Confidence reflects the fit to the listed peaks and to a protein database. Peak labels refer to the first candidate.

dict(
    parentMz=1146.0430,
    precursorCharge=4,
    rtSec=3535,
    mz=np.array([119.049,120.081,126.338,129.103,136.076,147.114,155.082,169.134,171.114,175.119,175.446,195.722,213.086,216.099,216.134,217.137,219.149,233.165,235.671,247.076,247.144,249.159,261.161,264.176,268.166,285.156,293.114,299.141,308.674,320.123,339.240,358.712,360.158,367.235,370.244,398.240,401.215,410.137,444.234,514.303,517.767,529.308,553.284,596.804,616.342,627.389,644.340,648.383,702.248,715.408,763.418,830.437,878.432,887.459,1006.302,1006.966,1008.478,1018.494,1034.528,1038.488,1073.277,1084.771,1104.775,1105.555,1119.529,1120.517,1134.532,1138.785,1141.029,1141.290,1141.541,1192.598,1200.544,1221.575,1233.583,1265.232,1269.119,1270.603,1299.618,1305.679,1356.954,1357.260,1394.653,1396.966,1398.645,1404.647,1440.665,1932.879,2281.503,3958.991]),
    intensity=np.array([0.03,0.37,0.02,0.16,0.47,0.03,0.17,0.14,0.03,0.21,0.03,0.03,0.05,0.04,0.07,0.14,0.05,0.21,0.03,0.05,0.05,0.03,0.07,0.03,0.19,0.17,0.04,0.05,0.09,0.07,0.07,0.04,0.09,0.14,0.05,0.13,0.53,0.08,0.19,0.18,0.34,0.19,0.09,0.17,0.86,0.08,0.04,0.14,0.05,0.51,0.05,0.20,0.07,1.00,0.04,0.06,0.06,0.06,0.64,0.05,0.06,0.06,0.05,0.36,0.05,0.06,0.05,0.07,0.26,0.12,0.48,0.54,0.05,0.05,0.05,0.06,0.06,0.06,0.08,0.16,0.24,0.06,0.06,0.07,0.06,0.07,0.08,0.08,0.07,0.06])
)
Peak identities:
887.459,y(8)
616.342,y(5)
1034.528,y(9)
1192.598,y(11)
401.215,y(3)
715.408,y(6)
1141.541,p-H2O(4+)
136.076,imm(Y)
120.081,imm(F)
1105.555,y(10)
517.767,y(9)(2+)
233.165,int FL-CO
175.119,y(1)
830.437,y(7)
529.308,y(4)
444.234,y(8)(2+)
596.804,y(11)(2+)
285.156,int VAN
1305.679,y(12)
398.240,int VANI
308.674,y(5)(2+)
553.284,y(10)(2+)
1440.665,b(23)-H2O(2+)
320.123,int FGD
261.161,int FL
216.134,int SK
247.144,int VF
219.149,int VF-CO
644.340,y(12)-H2O(2+)
171.114,int VA
First choice: [Carbamyl]-YFEQKDSDNYRVFERVANILHDDC[Carbamidomethyl]AFLSAFGDVSKPER
P(correct): 90%
Calculated monoisotopic mass: 4580.1455 Da; Cleavages seen: 11 of 37; Protein: Endoplasmic reticulum resident protein 44 (ERP44, Q9BS26); Position in protein: 166-203; Protein's organism: Homo sapiens; Order not shown by the fragments: Y1-F26, P36-E37

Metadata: The material is from Homo sapiens. Dissociation method: HCD.